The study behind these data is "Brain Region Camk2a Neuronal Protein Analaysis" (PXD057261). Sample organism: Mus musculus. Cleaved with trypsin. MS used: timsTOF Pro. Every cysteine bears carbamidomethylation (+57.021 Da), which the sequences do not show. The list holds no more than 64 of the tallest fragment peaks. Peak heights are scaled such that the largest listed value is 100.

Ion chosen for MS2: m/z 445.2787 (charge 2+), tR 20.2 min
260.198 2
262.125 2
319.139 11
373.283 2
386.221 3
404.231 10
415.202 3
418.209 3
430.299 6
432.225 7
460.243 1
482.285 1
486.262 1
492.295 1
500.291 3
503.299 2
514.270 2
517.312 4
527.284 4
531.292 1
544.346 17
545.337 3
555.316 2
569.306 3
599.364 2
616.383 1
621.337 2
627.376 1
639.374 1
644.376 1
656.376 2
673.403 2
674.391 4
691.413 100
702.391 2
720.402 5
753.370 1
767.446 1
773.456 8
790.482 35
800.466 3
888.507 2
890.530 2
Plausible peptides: {"VVFNGLLK": 0.99}
Mass error: -0.5 ppm
Intensity explained: 73%
From protein: Protein kinase C epsilon type (Prkce, P16054)
Location: 2-9
Precursor neutral mass: 888.543 Da
Interpreted peaks: y2 = 260.198 | y3 = 373.283 | y4 = 430.299 | y5 = 544.346 | y6 = 691.413 | y7 = 790.482 | y6-NH3 = 674.391 | y7-NH3 = 773.456 | int(FNG) = 319.139 | int(VFNG) = 418.209 | int(FNGL) = 432.225